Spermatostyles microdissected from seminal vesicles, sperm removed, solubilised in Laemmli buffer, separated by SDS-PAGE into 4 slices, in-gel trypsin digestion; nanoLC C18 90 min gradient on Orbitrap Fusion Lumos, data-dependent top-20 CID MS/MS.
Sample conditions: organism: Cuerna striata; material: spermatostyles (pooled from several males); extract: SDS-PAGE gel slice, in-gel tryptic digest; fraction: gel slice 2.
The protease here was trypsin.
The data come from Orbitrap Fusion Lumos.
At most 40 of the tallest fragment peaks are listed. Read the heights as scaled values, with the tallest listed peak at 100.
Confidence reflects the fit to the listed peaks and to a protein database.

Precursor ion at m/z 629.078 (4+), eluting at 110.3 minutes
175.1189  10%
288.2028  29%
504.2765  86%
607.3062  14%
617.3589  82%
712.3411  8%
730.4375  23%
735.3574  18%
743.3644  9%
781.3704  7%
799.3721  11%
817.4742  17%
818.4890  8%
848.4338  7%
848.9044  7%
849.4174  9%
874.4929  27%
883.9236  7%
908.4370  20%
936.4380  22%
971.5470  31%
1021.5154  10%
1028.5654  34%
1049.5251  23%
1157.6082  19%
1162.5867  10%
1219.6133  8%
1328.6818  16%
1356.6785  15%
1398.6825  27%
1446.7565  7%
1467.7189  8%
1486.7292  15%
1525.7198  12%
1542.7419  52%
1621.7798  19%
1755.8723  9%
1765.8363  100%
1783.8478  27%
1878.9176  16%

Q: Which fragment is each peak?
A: 175.1189 y1, 288.2028 y2, 504.2765 y4, 617.3589 y5, 712.3411 b7, 730.4375 y6, 743.3644 b14(2+), 781.3704 b8-18, 799.3721 b8, 817.4742 y7, 848.9044 b17(2+), 874.4929 y8, 908.4370 a9, 936.4380 b9, 971.5470 y9, 1021.5154 a10, 1028.5654 y10, 1049.5251 b10, 1157.6082 y11, 1162.5867 b11, 1219.6133 b12, 1328.6818 a13, 1356.6785 b13, 1446.7565 y14-18, 1467.7189 b14-18, 1542.7419 b15, 1621.7798 b16-18, 1765.8363 b18-18, 1783.8478 b18, 1878.9176 b19-18

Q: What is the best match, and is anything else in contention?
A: SGPGHYLSHLLGHEGPGSLLSELR
Probability correct: 0.99

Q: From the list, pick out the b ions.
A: b7, b8, b9, b10, b11, b12, b13, b14, b15, b17 and b18.

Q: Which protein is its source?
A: Insulin-degrading enzyme (g.37646, A0A1B6FWC7, Cuerna arida), residues 313 to 336; number of other genes with the same peptide: 1.

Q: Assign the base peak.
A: Ion b18-18 is the peak at m/z 1765.8363: the first 18 residues (SGPGHYLSHLLGHEGPGS), charge 1+ after loss of water.

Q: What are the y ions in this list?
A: y1, y2, y4, y5, y6, y7, y8, y9, y10 and y11.